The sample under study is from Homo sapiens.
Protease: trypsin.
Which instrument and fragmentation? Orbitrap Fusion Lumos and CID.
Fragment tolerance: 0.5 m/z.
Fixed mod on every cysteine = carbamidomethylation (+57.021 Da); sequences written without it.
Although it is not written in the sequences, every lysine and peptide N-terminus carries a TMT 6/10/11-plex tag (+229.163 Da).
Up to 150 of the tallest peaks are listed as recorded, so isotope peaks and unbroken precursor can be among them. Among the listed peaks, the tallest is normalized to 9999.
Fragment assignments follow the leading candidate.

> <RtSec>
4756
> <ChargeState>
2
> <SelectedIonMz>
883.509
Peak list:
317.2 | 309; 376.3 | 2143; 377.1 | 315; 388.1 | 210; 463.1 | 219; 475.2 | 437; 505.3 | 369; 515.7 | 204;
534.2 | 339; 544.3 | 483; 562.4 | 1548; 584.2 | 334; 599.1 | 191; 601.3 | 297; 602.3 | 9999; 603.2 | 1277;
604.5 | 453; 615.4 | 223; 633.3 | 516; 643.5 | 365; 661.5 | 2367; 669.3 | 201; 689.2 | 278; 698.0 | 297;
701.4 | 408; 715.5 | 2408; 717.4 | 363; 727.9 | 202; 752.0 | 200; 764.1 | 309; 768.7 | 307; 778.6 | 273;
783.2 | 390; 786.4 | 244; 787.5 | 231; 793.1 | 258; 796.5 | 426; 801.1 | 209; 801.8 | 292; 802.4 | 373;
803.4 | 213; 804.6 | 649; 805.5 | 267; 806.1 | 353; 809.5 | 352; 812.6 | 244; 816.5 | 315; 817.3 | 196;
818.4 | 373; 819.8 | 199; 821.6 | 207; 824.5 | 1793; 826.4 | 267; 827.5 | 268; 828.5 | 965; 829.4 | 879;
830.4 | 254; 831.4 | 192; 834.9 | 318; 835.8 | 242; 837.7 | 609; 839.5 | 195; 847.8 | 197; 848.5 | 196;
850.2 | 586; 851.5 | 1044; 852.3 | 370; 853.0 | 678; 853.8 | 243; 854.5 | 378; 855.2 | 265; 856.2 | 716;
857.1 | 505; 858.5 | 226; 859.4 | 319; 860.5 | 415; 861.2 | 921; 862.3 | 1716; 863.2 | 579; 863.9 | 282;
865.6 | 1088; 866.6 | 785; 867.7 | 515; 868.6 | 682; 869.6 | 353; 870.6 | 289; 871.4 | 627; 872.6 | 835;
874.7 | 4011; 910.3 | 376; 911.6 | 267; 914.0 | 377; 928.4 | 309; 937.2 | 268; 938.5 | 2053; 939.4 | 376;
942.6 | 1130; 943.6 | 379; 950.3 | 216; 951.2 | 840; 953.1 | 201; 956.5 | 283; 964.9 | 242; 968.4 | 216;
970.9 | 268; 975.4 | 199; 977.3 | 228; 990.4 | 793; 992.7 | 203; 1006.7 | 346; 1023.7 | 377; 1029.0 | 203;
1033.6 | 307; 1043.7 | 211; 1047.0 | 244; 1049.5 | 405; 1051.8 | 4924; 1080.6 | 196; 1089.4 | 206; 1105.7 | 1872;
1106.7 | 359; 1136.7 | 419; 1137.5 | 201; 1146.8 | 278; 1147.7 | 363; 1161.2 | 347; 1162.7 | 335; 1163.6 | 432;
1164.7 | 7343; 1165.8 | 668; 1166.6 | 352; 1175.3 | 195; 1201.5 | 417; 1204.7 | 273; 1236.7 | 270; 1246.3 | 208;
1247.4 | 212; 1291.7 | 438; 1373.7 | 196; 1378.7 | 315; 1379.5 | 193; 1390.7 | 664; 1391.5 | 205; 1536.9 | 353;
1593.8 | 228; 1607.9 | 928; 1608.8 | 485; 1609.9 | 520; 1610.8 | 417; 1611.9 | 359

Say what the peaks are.
y1 at 376.3, y2 at 505.3, y3 at 602.3, y4 at 715.5, y5 at 828.5, y6 at 942.6, y7 at 1105.7, y8 at 1204.7, y9 at 1291.7, y10 at 1378.7, b1 at 317.2, b4 at 562.4, b5 at 661.5, b6 at 824.5, b7 at 938.5, b9 at 1164.7, b4-H2O at 544.3, b5-H2O at 643.5, b8-H2O at 1033.6, b9-NH3 at 1147.7, b11-NH3 at 1373.7, p-H2O^2+ at 874.7, y1 13C at 377.1, y3 13C at 603.2, b7 13C at 939.4, y6 13C at 943.6, y7 13C at 1106.7, b9 13C at 1165.8

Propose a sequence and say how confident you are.
SASSVYNLLPEK
Probability: 99%

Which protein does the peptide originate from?
Alpha-2-macroglobulin (A2M, P01023), residues 614 to 625.

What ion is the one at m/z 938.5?
mz=938.5; ion=b7; description=the first 7 residues (SASSVYN), charge 1+